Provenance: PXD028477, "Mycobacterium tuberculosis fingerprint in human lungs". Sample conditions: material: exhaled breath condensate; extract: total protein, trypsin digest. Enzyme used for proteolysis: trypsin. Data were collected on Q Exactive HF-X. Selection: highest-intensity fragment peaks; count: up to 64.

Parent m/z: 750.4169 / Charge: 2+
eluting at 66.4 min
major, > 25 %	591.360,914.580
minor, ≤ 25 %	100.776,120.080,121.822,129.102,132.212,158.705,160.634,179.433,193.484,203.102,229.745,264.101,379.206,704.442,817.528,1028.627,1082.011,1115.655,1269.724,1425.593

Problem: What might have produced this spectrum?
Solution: TEGPSNPLILVFGR, probability 99%

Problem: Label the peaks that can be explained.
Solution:
- imm(F), 120.080
- a_2, 203.102
- y_3, 379.206
- y_5, 591.360
- y_6, 704.442
- y_7, 817.528
- y_8, 914.580
- y_9, 1028.627
- y_10, 1115.655
- y_12, 1269.724